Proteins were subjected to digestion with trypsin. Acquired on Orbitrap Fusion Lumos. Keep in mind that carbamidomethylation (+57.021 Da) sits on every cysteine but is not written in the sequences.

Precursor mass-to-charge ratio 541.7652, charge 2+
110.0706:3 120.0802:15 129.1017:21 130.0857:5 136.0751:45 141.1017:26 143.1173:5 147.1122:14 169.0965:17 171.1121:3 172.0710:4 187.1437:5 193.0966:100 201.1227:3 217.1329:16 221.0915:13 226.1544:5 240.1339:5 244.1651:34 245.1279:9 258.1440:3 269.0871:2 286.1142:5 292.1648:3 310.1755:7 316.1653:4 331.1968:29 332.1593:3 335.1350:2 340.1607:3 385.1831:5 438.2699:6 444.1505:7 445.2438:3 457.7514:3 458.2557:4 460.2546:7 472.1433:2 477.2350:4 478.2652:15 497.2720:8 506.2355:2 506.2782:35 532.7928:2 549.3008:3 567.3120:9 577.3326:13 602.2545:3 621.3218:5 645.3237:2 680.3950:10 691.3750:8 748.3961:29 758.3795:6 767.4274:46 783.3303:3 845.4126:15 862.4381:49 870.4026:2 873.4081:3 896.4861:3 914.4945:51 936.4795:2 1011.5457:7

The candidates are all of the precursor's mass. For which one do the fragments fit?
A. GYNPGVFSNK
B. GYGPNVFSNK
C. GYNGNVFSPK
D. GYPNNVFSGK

Choice C, GYNGNVFSPK. Looking at matched b and y ions, we get 5 for A, 3 for B, 10 for C and 3 for D.

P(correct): 99%
Explained peaks: 193.0966 is a2, 862.4381 is y8, 136.0751 is Y immonium, 244.1651 is y2, 331.1968 is y3, 748.3961 is y7, 129.1017 is y1-H2O, 478.2652 is y4, 845.4126 is y8-NH3, 120.0802 is F immonium, 147.1122 is y1, 577.3326 is y5, 221.0915 is b2, 691.3750 is y6, 460.2546 is y4-H2O, 130.0857 is y1-NH3, 226.1544 is y2-H2O, 385.1831 is int(NGNV), 286.1142 is int(NGN), 172.0710 is int(NG), 332.1593 is int(FSP), 335.1350 is b3